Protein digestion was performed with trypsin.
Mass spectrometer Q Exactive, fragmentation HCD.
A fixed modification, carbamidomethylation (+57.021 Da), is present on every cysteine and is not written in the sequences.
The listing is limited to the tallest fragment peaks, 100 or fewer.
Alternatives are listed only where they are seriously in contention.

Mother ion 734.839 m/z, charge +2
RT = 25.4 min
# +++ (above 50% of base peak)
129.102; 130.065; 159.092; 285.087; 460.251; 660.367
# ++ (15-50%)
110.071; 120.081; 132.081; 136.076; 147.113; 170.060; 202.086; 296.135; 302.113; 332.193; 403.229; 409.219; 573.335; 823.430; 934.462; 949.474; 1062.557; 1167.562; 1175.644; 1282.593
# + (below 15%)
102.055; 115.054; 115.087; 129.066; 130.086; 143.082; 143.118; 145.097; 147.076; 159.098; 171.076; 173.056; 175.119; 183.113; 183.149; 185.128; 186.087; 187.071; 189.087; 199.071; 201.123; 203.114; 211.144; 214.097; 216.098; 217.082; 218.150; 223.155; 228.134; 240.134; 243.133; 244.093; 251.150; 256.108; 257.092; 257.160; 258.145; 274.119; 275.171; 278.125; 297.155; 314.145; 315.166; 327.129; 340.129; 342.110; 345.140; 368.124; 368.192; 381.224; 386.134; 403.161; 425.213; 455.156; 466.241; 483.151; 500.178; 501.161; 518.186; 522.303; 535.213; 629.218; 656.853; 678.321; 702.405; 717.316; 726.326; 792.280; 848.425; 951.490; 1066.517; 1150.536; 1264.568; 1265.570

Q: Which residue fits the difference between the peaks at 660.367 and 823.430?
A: Spacing 163.063 -> tyrosine (Y), residue mass 163.063.

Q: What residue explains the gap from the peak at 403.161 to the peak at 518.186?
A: The residue mass of aspartate (D) is 115.027, which matches the gap of 115.025.

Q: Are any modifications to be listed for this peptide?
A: No reportable modification.

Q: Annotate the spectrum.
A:
147.113 → y1
275.171 → y2
332.193 → y3
403.229 → y4
460.251 → y5
573.335 → y6
660.367 → y7
823.430 → y8
951.490 → y9
1066.517 → y10
1167.562 → y11
1282.593 → y12
302.113 → b2
403.161 → b3
518.186 → b4
129.102 → y1-H2O
130.086 → y1-NH3
257.160 → y2-H2O
258.145 → y2-NH3
315.166 → y3-NH3
934.462 → y9-NH3
1150.536 → y11-NH3
1264.568 → y12-H2O
1265.570 → y12-NH3
500.178 → b4-H2O
629.218 → b5-NH3
792.280 → b6-NH3
274.119 → a2
726.326 → precursor-NH3++
129.066 → internal GA
183.113 → internal SL-H2O
186.087 → internal GQ
189.087 → internal DT-CO
199.071 → internal DT-H2O
201.123 → internal SL
216.098 → internal DQ-CO
217.082 → internal DT
244.093 → internal DQ
314.145 → internal GAGQ
327.129 → internal TDQ-H2O
345.140 → internal TDQ
136.076 → immonium Y
159.092 → immonium W

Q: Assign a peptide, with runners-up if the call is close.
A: {"WDTDQYSLGAGQK": "99%"}

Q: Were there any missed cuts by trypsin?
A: Count: 0.

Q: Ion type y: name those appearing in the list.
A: y1, y2, y3, y4, y5, y6, y7, y8, y9, y10, y11 and y12.

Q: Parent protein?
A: Repeat protein (ROSINTL182_06253, C7G8M7), residues 122 to 134 (other genes whose proteins hold it: 1).